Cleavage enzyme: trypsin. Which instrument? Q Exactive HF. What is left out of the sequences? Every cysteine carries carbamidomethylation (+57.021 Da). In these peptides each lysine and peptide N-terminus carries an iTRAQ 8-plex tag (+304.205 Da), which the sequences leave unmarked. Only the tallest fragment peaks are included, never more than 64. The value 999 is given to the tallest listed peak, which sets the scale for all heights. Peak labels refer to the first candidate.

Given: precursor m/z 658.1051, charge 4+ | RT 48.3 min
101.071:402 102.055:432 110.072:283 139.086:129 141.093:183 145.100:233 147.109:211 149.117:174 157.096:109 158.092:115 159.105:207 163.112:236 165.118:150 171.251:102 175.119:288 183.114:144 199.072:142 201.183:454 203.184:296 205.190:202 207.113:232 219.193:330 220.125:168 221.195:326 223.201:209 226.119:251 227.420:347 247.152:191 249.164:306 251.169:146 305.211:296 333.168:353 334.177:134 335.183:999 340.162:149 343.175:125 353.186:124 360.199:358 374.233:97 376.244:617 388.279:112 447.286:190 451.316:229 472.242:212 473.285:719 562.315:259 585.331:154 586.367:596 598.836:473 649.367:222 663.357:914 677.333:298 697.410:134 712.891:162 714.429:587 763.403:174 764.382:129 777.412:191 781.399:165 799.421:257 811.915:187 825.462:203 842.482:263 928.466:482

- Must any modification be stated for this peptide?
  No modification to report.

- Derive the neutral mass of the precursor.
  Evaluating 4 × (m/z − 1.00728) gives 2628.391 Da.

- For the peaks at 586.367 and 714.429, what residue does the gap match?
  The residue mass of glutamine (Q) is 128.059, which matches the gap of 128.062.

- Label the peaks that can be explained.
  y1 = 175.119, y3 = 360.199, y4 = 473.285, y5 = 586.367, y6 = 714.429, y7 = 842.482, b1 = 376.244, b2 = 447.286, b3 = 562.315, b4 = 677.333, b5 = 764.382, b6++ = 598.836, b7++ = 663.357, b8++ = 712.891, b9++ = 777.412, y1-NH3 = 158.092, y3-NH3 = 343.175, y6-NH3 = 697.410, y7-NH3 = 825.462, b10-H2O++ = 811.915, Q immonium = 101.071, E immonium = 102.055, intact tag = 305.211

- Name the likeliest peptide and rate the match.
  AADDSKEVESFQQLLNAR
Match confidence: 99%
Lower-ranked matches: none close

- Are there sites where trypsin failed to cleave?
  Total missed: 1 (after K6).

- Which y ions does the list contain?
  y1, y3, y4, y5, y6 and y7.

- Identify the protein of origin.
  Vacuolar protein sorting-associated protein 52 homolog (VPS52, A0A452FTT3), residues 582 to 599; it is shared, with other genes numbering 2.

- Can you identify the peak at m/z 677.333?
  The peak at m/z 677.333 belongs to b4, i.e. the first 4 residues (AADD), charge 1+.